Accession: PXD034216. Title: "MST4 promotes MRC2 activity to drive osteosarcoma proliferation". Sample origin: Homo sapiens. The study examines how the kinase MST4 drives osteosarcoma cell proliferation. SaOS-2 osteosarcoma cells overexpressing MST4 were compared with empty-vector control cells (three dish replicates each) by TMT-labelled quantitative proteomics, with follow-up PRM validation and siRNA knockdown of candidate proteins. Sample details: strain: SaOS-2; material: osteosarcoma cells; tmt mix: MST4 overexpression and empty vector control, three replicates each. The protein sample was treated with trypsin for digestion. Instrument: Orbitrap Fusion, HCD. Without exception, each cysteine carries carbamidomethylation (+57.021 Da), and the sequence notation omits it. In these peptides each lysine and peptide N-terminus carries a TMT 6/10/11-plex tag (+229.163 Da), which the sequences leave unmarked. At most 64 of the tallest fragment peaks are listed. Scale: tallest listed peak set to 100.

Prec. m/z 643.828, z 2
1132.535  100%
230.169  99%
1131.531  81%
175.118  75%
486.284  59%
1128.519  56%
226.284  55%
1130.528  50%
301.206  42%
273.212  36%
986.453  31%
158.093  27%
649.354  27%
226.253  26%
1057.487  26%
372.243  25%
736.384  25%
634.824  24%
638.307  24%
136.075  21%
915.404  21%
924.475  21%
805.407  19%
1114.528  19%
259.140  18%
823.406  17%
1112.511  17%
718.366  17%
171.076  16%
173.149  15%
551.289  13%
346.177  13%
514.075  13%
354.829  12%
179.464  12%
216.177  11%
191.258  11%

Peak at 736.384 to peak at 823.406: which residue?
The gap comes to 87.022. The residue that fits is serine (S), residue mass 87.032.

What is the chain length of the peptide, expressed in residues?
The peptide is 10 residues long.

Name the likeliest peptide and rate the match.
1. AANYSSTSTR - 0.99

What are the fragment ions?
y1 at 175.118, y5 at 551.289, y6 at 638.307, y8 at 915.404, y9 at 986.453, b1 at 301.206, b2 at 372.243, b3 at 486.284, b4 at 649.354, b5 at 736.384, b6 at 823.406, b7 at 924.475, y1-17 at 158.093, y2-17 at 259.140, y3-17 at 346.177, b5-18 at 718.366, b6-18 at 805.407, a1 at 273.212, prec-18^2+ at 634.824, imm. Y at 136.075, cleaved tag at 230.169

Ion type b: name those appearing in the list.
b1, b2, b3, b4, b5, b6 and b7.

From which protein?
Transmembrane protein 43 (TMEM43, Q9BTV4), residues 2 to 11.